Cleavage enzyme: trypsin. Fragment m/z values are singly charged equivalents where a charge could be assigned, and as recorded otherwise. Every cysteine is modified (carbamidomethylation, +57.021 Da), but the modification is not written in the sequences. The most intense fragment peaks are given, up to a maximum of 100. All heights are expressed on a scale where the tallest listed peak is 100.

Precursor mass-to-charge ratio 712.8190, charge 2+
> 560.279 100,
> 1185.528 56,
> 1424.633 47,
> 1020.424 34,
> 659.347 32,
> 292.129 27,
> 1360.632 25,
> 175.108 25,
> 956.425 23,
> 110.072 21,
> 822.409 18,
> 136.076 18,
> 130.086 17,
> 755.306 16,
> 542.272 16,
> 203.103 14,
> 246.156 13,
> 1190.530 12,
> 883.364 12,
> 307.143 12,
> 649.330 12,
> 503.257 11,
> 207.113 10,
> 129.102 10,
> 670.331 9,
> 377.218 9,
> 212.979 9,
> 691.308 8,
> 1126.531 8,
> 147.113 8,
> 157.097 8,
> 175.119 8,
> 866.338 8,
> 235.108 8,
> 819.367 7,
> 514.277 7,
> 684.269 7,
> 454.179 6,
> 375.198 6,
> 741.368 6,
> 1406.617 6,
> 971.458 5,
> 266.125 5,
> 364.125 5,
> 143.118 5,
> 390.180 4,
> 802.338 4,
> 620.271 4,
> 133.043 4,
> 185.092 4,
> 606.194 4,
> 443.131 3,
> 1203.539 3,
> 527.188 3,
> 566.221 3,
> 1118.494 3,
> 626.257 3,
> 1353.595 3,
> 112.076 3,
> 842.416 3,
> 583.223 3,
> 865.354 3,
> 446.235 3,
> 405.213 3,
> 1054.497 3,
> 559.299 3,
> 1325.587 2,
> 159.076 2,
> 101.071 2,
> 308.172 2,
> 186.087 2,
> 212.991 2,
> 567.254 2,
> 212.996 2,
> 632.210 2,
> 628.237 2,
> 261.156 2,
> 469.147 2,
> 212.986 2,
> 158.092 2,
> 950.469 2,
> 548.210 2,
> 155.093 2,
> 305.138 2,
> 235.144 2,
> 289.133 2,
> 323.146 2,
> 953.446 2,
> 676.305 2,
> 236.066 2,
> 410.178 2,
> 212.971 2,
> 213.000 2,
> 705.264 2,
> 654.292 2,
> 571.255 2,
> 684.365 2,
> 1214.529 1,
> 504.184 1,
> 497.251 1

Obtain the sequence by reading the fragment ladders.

The precursor sits at m/z 712.8190 with charge 2+, so the neutral mass is 1423.623 Da.

y ions: C-terminus first, starting mass water plus a proton (19.018):
y1 147.113: +128.095 = K
y2 307.143: +160.030 = C(+57.02)
y3 454.179: +147.036 = M(+15.99)
y4 583.223: +129.044 = E
y5 684.269: +101.046 = T
y6 755.306: +71.037 = A
y7 883.364: +128.058 = Q
y8 1020.424: +137.060 = H
y10 1190.530: +170.106 = a gap that may be A + V, or G + L/I (this step gives no order)
y11 1353.595: +163.065 = Y
Interval from the last y ion to the full peptide (MH+): 71.04 = A

b series, read from the N-terminus, starting from a proton (1.007):
b2 235.108: +234.101 = a gap that may be A + Y, or F + S, or H + P (this step gives no order)
b3 292.129: +57.021 = G
b4 405.213: +113.084 = L/I
b5 542.272: +137.059 = H
b6 670.331: +128.059 = Q
b7 741.368: +71.037 = A
b8 842.416: +101.048 = T
b9 971.458: +129.042 = E
b10 1118.494: +147.036 = M(+15.99)
Interval from the last b ion to the full peptide (MH+ less H2O): 288.13 = a gap that may be C(+57.02) + K (this step gives no order)

Result: AYGIHQATEM(ox)CK, 1423.622 Da (calculated). The mass differences alone cannot distinguish L from I.

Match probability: 0.99
Identified fragments:
y1 147.113
y2 307.143
y3 454.179
y4 583.223
y5 684.269
y6 755.306
y7 883.364
y8 1020.424
y9++ 567.254
y10 1190.530
y11 1353.595
b2 235.108
b3 292.129
b4 405.213
b5 542.272
b6 670.331
b7 741.368
b8 842.416
b9 971.458
b10 1118.494
y1-H2O 129.102
y1-NH3 130.086
y2-H2O 289.133
y3-CH4SO 390.180
y5-CH4SO 620.271
y6-CH4SO 691.308
y7-CH4SO 819.367
y7-H2O 865.354
y7-NH3 866.338
y8-CH4SO 956.425
y10-CH4SO 1126.531
b9-H2O 953.446
b10-CH4SO 1054.497
b11-CH4SO 1214.529
a2 207.113
a4 377.218
a5 514.277
parent 1424.633
internal GIH 308.172
Imm-Q 101.071
Imm-H 110.072
Imm-C(cam) 133.043
Imm-Y 136.076